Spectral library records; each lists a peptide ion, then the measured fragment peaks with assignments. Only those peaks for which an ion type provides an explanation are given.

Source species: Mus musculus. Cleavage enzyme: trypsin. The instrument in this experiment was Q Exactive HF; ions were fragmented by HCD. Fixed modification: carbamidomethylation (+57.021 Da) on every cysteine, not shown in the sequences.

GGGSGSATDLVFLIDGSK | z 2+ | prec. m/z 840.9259
291.167(27%) <y3>
406.197(29%) <y4>
519.278(31%) <y5>
632.362(36%) <y6>
779.426(100%) <y7>
785.344(23%) <b10-H2O>
878.499(43%) <y8>
991.573(23%) <y9>
1106.594(42%) <y10>
1207.652(95%) <y11>
1278.687(36%) <y12>
Confidence: near certain

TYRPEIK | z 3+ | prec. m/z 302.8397
70.066(22%) <immonium P>
74.061(100%) <y1++>
84.045(53%) <immonium E-H2O>
84.082(50%) <immonium K-NH3>
86.097(51%) <immonium L/I>
102.056(2%) <immonium E>
112.087(4%) <immonium R-NH3>
129.103(58%) <y1-H2O>
130.087(42%) <y1-NH3>
136.076(17%) <immonium Y>
147.113(53%) <y1>
227.104(11%) <internal PE>
237.124(23%) <a2>
242.186(3%) <y2-H2O>
243.650(4%) <y4++>
259.640(3%) <b4++>
260.198(37%) <y2>
320.172(18%) <internal YR>
321.702(32%) <y5++>
371.232(3%) <y3-H2O>
383.205(15%) <internal RPE>
403.233(67%) <y6++>
486.295(9%) <y4>
496.291(3%) <internal RPEI>
518.275(13%) <b4>
546.269(75%) <internal YRPE>
Confidence: near certain

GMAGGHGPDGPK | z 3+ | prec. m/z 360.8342
84.081(8%) <immonium K-NH3>
104.053(9%) <immonium M>
110.071(47%) <immonium H>
127.087(8%) <internal GP-CO>
129.066(6%) <internal AG>
129.102(17%) <y1-H2O>
147.113(6%) <y1>
155.081(19%) <internal GP>
161.074(100%) <a2>
167.092(5%) <internal GH-CO>
189.070(28%) <b2>
195.087(10%) <internal GH>
244.166(10%) <y2>
252.109(8%) <internal GGH>
301.187(83%) <y3>
323.147(9%) <internal AGGH>
354.178(49%) <y7++>
382.690(22%) <y8++>
402.195(6%) <y9-H2O++>
411.199(52%) <y9++>
416.217(5%) <y4>
437.712(10%) <y10-H2O++>
446.717(67%) <y10++>
513.271(11%) <y5>
570.289(75%) <y6>
Confidence: near certain

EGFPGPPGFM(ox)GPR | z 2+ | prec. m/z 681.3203
102.056(10%) <a1>
120.081(80%) <immonium F>
127.088(13%) <internal PG-CO>
155.082(33%) <internal PG>
169.062(13%) <b2-H2O>
187.072(30%) <b2>
329.195(10%) <y3>
437.719(100%) <y8++>
514.752(20%) <y10++>
777.368(35%) <y7>
874.419(16%) <y8>
931.452(37%) <y9>
1028.495(54%) <y10>
Confidence: very likely

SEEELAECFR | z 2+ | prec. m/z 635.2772
102.056(9%) <immonium E>
120.081(52%) <immonium F>
175.120(14%) <y1>
189.088(57%) <a2>
217.083(63%) <b2>
346.126(21%) <b3>
475.170(15%) <b4>
482.219(24%) <y3>
611.263(45%) <y4>
682.300(100%) <y5>
795.385(59%) <y6>
924.429(37%) <y7>
1053.469(33%) <y8>
Confidence: near certain